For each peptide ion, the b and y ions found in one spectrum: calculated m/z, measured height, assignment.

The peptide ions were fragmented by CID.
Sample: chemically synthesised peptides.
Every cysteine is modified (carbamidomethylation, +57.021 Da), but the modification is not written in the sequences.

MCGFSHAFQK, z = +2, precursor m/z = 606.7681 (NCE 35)
275.171	11	y2+
292.078	20	b2+
315.672	1	y5++
349.100	8	b3+
359.188	1	y6++
396.152	1	b7++
422.240	18	y3+
461.233	13	y8++
469.686	1	b8++
493.277	23	y4+
496.168	6	b4+
541.248	62	y9++
583.200	5	b5+
630.336	17	y5+
717.368	33	y6+
720.259	17	b6+
791.296	20	b7+
864.436	11	y7+
921.458	100	y8+
938.365	23	b8+
1066.423	30	b9+
1081.488	10	y9+

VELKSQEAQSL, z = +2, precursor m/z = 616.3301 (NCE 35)
219.134	42	y2+
229.118	35	b2+
279.168	1	b5++
342.202	22	b3+
343.198	2	b6++
347.193	17	y3+
407.719	1	b7++
418.230	16	y4+
443.237	7	b8++
470.297	20	b4+
502.275	13	y9++
507.267	51	b9++
547.272	21	y5+
550.783	100	b10++
557.329	12	b5+
566.796	6	y10++
675.331	5	y6+
685.388	29	b6+
762.363	34	y7+
814.430	48	b7+
885.468	49	b8+
890.458	27	y8+
1003.542	51	y9+
1013.526	96	b9+
1100.558	3	b10+
1132.584	1	y10+

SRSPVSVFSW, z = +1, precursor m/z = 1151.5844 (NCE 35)
331.172	13	b3+
428.225	2	b4+
439.198	3	y3+
527.294	24	b5+
538.266	1	y4+
614.326	17	b6+
625.298	8	y5+
713.394	22	b7+
724.366	2	y6+
821.419	22	y7+
860.462	46	b8+
908.451	10	y8+
947.495	100	b9+
1064.552	10	y9+

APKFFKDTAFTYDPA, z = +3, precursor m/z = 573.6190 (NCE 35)
169.097	1	b2+
187.108	12	y2+
297.192	1	b3+
302.135	3	y3+
360.216	1	b6++
417.729	1	b7++
444.261	1	b4+
465.198	1	y4+
468.253	1	b8++
503.771	2	b9++
564.764	1	y10++
566.246	1	y5+
577.306	1	b10++
591.329	1	b5+
627.830	3	b11++
709.361	10	b12++
711.832	1	y12++
713.314	1	y6+
719.424	1	b6+
766.875	100	b13++
775.880	1	y13++
784.351	1	y7+
815.401	4	b14++
824.406	1	y14++
834.451	1	b7+
885.399	3	y8+
935.499	1	b8+
1000.426	1	y9+
1006.536	1	b9+
1153.604	1	b10+

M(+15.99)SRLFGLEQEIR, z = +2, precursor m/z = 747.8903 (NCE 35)
235.075	1	b2+
288.203	100	y2+
354.679	1	b6++
391.176	8	b3+
394.219	2	y6++
411.221	3	b7++
417.246	6	y3+
496.264	3	y8++
504.260	11	b4+
545.304	67	y4+
604.292	15	b10++
630.857	6	y10++
651.328	22	b5+
660.834	6	b11++
674.347	24	y5+
674.373	24	y11++
708.350	18	b6+
787.431	9	y6+
821.434	13	b7+
844.452	38	y7+
950.476	54	b8+
991.521	27	y8+
1078.535	7	b9+
1104.605	28	y9+
1207.578	84	b10+
1260.706	1	y10+
1320.662	19	b11+

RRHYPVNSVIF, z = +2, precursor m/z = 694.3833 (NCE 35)
279.170	6	y2+
313.210	9	b2+
355.696	4	b5++
378.239	1	y3+
405.230	4	b6++
450.268	6	b3+
462.252	12	b7++
465.271	2	y4+
505.768	26	b8++
538.282	42	y9++
555.302	73	b9++
579.314	16	y5+
611.844	100	b10++
613.332	14	b4+
616.333	3	y10++
678.382	4	y6+
710.385	1	b5+
775.435	7	y7+
809.453	2	b6+
923.496	2	b7+
938.498	5	y8+
1010.528	1	b8+
1075.557	13	y9+
1109.596	2	b9+
1222.680	3	b10+
1231.658	3	y10+

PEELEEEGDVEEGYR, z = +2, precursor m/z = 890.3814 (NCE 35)
338.182	4	y2+
356.145	23	b3+
395.204	18	y3+
434.196	1	y7++
469.229	22	b4+
524.246	23	y4+
527.228	1	y9++
591.749	1	y10++
598.272	22	b5+
653.289	42	y5+
656.270	1	y11++
712.812	1	y12++
727.314	25	b6+
752.357	43	y6+
777.334	2	y13++
841.855	2	y14++
856.357	32	b7+
867.384	22	y7+
913.379	5	b8+
924.406	100	y8+
1028.406	30	b9+
1053.448	73	y9+
1127.474	15	b10+
1182.491	81	y10+
1256.516	12	b11+
1311.534	57	y11+
1385.559	9	b12+
1424.618	26	y12+
1442.581	2	b13+
1553.660	20	y13+
1605.644	4	b14+
1682.703	2	y14+

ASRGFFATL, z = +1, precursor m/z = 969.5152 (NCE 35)
304.187	1	y3+
315.178	14	b3+
372.199	4	b4+
451.255	2	y4+
519.267	7	b5+
598.324	1	y5+
655.345	2	y6+
666.336	15	b6+
737.373	30	b7+
811.446	27	y7+
838.421	100	b8+
898.478	7	y8+

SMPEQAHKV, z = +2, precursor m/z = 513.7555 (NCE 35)
219.080	3	b2+
246.181	1	y2+
356.193	1	y6++
383.240	1	y3+
404.719	100	y7++
445.175	1	b4+
454.277	1	y4+
455.216	7	b8++
470.239	1	y8++
573.234	1	b5+
582.336	1	y5+
644.271	1	b6+
711.378	1	y6+
781.330	3	b7+
808.431	22	y7+

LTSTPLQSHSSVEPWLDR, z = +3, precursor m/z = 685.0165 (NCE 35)
215.139	4	b2+
290.146	1	y2+
295.158	1	y4++
302.171	1	b3+
343.685	3	y5++
403.219	2	b4+
403.230	2	y3+
408.206	1	y6++
457.740	1	y7++
483.256	1	b9++
500.271	1	b5+
501.256	1	y8++
526.772	1	b10++
570.288	1	b11++
589.309	1	y4+
613.302	1	y10++
613.356	1	b6+
619.822	1	b12++
656.818	4	y11++
686.362	1	y5+
720.847	1	y12++
732.870	1	b14++
741.414	1	b7+
777.389	1	y13++
815.405	3	y6+
825.910	41	b15++
825.915	41	y14++
828.446	1	b8+
876.439	9	y15++
882.452	1	b16++
914.473	1	y7+
919.955	100	y16++
965.505	1	b9+
970.479	10	y17++
1001.505	1	y8+
1052.537	1	b10+
1088.537	1	y9+
1139.569	1	b11+
1225.596	1	y10+
1238.638	1	b12+
1312.628	1	y11+
1367.680	1	b13+

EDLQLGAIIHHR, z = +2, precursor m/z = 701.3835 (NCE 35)
245.077	2	b2+
312.178	22	y2+
358.161	4	b3+
402.235	1	y7++
449.237	39	y3+
458.777	7	y8++
486.219	7	b4+
522.807	6	y9++
562.321	47	y4+
579.349	87	y10++
599.304	10	b5+
614.328	1	b11++
636.862	12	y11++
656.325	3	b6+
675.405	33	y5+
727.362	8	b7+
746.442	18	y6+
803.464	100	y7+
840.446	13	b8+
916.548	48	y8+
953.530	8	b9+
1044.606	8	y9+
1090.589	20	b10+
1157.690	1	y10+
1227.648	13	b11+
1272.717	1	y11+